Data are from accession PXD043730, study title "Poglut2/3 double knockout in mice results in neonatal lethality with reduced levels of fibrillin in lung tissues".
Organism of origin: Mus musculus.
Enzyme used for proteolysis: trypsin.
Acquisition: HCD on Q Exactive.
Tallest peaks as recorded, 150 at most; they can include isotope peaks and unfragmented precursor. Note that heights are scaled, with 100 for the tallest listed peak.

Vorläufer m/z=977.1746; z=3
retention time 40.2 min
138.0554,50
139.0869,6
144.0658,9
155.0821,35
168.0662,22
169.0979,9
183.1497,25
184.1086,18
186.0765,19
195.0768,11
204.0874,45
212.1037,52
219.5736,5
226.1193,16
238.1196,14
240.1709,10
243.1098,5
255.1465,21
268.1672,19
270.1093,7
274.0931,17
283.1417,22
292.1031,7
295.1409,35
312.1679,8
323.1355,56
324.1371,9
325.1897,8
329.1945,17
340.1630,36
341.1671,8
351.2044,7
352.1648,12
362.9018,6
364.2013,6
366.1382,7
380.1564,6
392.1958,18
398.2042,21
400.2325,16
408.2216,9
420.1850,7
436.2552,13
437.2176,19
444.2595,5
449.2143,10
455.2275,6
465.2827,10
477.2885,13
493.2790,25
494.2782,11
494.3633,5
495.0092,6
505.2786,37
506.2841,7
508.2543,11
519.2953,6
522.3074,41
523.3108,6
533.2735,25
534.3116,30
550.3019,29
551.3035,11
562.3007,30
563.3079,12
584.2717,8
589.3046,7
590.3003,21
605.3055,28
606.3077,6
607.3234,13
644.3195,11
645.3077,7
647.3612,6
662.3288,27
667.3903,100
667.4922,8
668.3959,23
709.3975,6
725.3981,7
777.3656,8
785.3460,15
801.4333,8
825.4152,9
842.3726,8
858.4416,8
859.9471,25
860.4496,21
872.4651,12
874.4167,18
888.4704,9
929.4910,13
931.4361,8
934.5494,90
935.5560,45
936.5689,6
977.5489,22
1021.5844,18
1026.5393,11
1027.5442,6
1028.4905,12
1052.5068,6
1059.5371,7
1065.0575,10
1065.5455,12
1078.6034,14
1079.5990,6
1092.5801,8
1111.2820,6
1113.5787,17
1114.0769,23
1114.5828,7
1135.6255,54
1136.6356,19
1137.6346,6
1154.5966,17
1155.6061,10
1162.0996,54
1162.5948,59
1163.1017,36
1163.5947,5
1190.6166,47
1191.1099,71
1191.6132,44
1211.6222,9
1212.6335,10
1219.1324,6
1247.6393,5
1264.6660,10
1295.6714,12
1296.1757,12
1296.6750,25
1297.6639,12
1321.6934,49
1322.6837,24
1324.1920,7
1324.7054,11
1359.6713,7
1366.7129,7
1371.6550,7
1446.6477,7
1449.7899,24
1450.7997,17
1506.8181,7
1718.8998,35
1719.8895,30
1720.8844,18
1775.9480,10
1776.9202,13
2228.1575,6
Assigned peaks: 155.0821 -> internal-GP; 169.0979 -> internal-PA; 184.1086 -> a2; 212.1037 -> b2; 226.1193 -> internal-QP; 255.1465 -> a3; 268.1672 -> internal-GPI; 270.1093 -> internal-PGD; 283.1417 -> b3; 312.1679 -> y3-NH3; 325.1897 -> internal-GPIG; 329.1945 -> y3; 340.1630 -> b4; 341.1671 -> b4+i; 398.2042 -> internal-PGDK; 400.2325 -> y4; 436.2552 -> internal-PAGPI; 437.2176 -> b5; 455.2275 -> internal-PGDKG; 493.2790 -> internal-PAGPIG; 494.2782 -> internal-PAGPIG+i; 508.2543 -> internal-PGPAGQ; 519.2953 -> internal-PIGPPG; 522.3074 -> a6; 523.3108 -> a6+i; 550.3019 -> b6; 551.3035 -> b6+i; 584.2717 -> internal-PGDKGE; 589.3046 -> b7-H2O; 607.3234 -> b7; 667.3903 -> y7; 668.3959 -> y7+i; 725.3981 -> y16²⁺; 801.4333 -> b9; 858.4416 -> b10; 859.9471 -> y19²⁺; 860.4496 -> y19²⁺+i; 934.5494 -> y10; 935.5560 -> y10+i; 1021.5844 -> y11; 1026.5393 -> b12; 1027.5442 -> b12+i; 1065.0575 -> y24²⁺; 1065.5455 -> b13-H2O; 1078.6034 -> y12; 1079.5990 -> y12+i; 1113.5787 -> y25²⁺; 1114.0769 -> y25²⁺+i; 1114.5828 -> y25²⁺+2i; 1135.6255 -> y13; 1136.6356 -> y13+i; 1137.6346 -> y13+2i; 1162.0996 -> y26²⁺; 1162.5948 -> y26²⁺+i; 1163.1017 -> y26²⁺+2i; 1163.5947 -> y26²⁺+3i; 1190.6166 -> y27²⁺; 1191.1099 -> y27²⁺+i; 1191.6132 -> y27²⁺+2i; 1211.6222 -> b14; 1212.6335 -> b14+i; 1247.6393 -> y14-NH3; 1264.6660 -> y14; 1295.6714 -> y29²⁺; 1296.1757 -> y29²⁺+i; 1296.6750 -> y29²⁺+2i; 1321.6934 -> y15; 1324.1920 -> y30²⁺; 1449.7899 -> y16; 1450.7997 -> y16+i; 1718.8998 -> y19; 1719.8895 -> y19+i; 1720.8844 -> y19+2i
Interpretation: [+57.0215]-GPAGPIGPPGPAGQPGDKGEGGSPGLPGIAGPR
Reliability: 0.60
Also possible: something unlisted (prob. 0.40)